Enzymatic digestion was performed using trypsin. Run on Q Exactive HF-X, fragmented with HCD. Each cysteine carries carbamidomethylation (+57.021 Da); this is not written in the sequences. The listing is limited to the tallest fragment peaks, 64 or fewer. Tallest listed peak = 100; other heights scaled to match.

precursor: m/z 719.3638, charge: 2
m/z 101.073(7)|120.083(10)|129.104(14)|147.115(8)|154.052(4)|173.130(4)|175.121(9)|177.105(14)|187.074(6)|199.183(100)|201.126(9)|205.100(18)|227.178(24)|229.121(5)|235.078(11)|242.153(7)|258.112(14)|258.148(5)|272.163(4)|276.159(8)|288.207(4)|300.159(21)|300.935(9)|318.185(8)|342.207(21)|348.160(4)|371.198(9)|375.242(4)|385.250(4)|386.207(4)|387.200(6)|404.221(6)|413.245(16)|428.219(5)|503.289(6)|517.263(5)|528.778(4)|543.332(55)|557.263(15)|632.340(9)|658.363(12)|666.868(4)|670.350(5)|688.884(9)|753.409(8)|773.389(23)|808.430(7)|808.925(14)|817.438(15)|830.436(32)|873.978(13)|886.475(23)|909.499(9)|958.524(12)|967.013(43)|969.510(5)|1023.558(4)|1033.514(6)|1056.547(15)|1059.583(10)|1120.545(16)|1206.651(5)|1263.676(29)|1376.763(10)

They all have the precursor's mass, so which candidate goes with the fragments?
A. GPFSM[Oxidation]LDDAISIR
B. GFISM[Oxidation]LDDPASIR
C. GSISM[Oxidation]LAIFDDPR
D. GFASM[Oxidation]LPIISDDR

GFISM[Oxidation]LDDPASIR (B). b and y ions matched in the spectrum: 3 for A, 13 for B, 3 for C and 2 for D.

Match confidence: 0.99
Explained peaks: {"y1 +R": 175.121, "y2 +I": 288.207, "y3 +S": 375.242, "y5 +PA": 543.332, "y6 +D": 658.363, "y7 +D": 773.389, "y7^2": 387.200, "y8 +L": 886.475, "y9 +M[Oxidation]": 1033.514, "y9^2": 517.263, "y10 +S": 1120.545, "b2 +GF": 205.100, "b3 +I": 318.185, "y9-64": 969.510, "y10-64": 1056.547, "a2": 177.105, "internal ASI": 272.163, "immonium F": 120.083}